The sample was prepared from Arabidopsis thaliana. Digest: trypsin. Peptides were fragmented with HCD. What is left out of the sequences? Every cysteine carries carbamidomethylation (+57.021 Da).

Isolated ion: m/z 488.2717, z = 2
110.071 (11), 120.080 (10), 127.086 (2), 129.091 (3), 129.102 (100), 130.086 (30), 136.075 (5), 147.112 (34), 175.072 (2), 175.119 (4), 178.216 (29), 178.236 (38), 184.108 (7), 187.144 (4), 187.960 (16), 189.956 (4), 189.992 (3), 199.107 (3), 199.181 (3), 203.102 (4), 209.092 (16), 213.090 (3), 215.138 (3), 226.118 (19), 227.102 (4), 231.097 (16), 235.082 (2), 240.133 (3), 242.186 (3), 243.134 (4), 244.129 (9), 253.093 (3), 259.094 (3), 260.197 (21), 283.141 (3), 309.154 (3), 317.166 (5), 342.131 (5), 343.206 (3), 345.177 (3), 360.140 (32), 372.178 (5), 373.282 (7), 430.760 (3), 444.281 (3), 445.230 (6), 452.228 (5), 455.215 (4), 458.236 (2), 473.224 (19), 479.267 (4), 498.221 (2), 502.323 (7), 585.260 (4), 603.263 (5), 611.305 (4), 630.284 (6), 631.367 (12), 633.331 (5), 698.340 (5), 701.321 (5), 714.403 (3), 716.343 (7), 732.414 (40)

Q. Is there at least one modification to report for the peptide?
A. None to report.

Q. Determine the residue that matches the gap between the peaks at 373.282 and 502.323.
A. Spacing 129.041 -> glutamate (E), residue mass 129.043.

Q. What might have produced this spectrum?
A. DKTEELLK [99%]

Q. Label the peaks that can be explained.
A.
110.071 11 none
120.080 10 none
127.086 2 none
129.091 3 none
129.102 100 y1-H2O
130.086 30 y1-NH3
136.075 5 none
147.112 34 y1
175.072 2 none
175.119 4 none
178.216 29 none
178.236 38 none
184.108 7 none
187.144 4 none
187.960 16 none
189.956 4 none
189.992 3 none
199.107 3 none
199.181 3 none
203.102 4 none
209.092 16 none
213.090 3 none
215.138 3 none
226.118 19 b2-H2O
227.102 4 b2-NH3
231.097 16 none
235.082 2 none
240.133 3 none
242.186 3 y2-H2O
243.134 4 none
244.129 9 b2
253.093 3 none
259.094 3 none
260.197 21 y2
283.141 3 none
309.154 3 none
317.166 5 none
342.131 5 TEE-H2O internal
343.206 3 none
345.177 3 b3
360.140 32 TEE internal
372.178 5 EEL internal
373.282 7 y3
430.760 3 y7^2
444.281 3 none
445.230 6 none
452.228 5 none
455.215 4 none
458.236 2 none
473.224 19 TEEL internal
479.267 4 precursor-H2O^2
498.221 2 none
502.323 7 y4
585.260 4 none
603.263 5 b5
611.305 4 none
630.284 6 none
631.367 12 y5
633.331 5 none
698.340 5 b6-H2O
701.321 5 none
714.403 3 y6-H2O
716.343 7 b6
732.414 40 y6